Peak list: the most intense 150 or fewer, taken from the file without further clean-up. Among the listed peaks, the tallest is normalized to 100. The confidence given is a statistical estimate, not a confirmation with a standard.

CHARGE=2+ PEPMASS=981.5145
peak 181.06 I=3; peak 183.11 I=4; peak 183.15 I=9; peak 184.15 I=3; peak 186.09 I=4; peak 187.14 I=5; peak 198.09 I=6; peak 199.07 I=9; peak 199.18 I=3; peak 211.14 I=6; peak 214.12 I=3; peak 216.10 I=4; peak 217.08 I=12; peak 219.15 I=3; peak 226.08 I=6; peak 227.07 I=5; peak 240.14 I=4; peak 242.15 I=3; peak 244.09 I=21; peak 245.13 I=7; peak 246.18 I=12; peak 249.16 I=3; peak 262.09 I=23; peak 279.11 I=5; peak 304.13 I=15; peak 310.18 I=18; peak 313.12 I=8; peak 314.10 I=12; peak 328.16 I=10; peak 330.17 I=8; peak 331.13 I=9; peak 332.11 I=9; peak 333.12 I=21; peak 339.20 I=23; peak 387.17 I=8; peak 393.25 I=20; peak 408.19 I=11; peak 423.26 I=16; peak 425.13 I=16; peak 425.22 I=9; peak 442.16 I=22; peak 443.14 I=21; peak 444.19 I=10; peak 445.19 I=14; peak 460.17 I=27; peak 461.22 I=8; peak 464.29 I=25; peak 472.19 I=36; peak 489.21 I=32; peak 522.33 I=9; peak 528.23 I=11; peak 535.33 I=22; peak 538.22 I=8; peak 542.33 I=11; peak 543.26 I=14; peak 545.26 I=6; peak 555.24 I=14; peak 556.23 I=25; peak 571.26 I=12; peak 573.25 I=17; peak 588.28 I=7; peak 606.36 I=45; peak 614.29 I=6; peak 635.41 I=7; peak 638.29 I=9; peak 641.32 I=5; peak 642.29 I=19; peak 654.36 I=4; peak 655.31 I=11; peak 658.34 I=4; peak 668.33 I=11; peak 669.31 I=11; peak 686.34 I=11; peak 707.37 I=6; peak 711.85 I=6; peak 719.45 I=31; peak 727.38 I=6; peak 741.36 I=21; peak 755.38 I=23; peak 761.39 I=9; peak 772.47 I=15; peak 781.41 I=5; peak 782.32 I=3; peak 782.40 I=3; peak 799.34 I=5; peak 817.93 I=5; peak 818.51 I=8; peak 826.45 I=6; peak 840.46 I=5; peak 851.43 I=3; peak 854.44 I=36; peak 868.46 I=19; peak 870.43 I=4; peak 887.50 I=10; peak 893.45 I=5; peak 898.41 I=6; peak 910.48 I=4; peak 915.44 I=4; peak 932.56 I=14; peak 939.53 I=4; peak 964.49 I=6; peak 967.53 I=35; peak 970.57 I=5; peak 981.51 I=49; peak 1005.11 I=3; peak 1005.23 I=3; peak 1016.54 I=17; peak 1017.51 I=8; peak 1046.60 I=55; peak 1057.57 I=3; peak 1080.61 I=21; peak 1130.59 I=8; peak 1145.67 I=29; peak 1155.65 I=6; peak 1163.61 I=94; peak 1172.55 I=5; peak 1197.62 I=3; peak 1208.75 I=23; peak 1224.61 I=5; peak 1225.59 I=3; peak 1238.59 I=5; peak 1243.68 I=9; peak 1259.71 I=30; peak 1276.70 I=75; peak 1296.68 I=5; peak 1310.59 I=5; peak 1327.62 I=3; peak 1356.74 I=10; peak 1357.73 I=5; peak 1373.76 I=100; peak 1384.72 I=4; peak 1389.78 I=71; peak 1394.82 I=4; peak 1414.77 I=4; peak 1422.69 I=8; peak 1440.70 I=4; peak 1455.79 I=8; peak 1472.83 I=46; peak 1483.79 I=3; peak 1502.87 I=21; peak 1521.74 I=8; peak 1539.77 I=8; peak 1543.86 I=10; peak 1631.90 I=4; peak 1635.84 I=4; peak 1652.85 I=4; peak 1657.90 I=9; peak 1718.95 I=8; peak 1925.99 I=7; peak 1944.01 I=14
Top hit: QDSEILIFEDHLVLYK (high, 99%)
Molecular formula: C91H140N20O28
Precursor mass error: -0.1 ppm
Share of listed intensity explained: 38%
Backbone bonds with an ion: 13 of 15
Measured neutral mass: 1961.014 Da
Stretches of unproven order: Q1-D2, Y15-K16
Peak identities:
mz,ion
216.10,a2
226.08,b2-H2O
227.07,b2-NH3
244.09,b2
310.18,y2
313.12,b3-H2O
314.10,b3-NH3
330.17,int SEI
331.13,b3
332.11,int DSE
423.26,y3
442.16,b4-H2O
443.14,b4-NH3
445.19,int DSEI
460.17,b4
522.33,y4
545.26,a5
555.24,b5-H2O
556.23,b5-NH3
573.25,b5
635.41,y5
655.31,b11-H2O(2+)
658.34,a6
668.33,b6-H2O
669.31,b6-NH3
686.34,b6
711.85,b12-H2O(2+)
761.39,b13-H2O(2+)
772.47,y6
781.41,b7-H2O
782.40,b7-NH3
817.93,b14-H2O(2+)
887.50,y7
981.51,p(2+)
1016.54,y8
1163.61,y9
1172.55,b10-H2O
1276.70,y10
1310.59,b11-NH3
1327.62,b11
1389.78,y11
1422.69,b12-H2O
1440.70,b12
1502.87,y12
1539.77,b13
1631.90,y13
1635.84,b14-NH3
1652.85,b14
1718.95,y14

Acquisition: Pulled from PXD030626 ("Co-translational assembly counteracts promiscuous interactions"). Sample origin: Saccharomyces cerevisiae. The sample: material: affinity pull-down eluate. Proteolytic enzyme: trypsin. MS used: Orbitrap Fusion Lumos. Note that fragments of known charge are reported as if singly charged.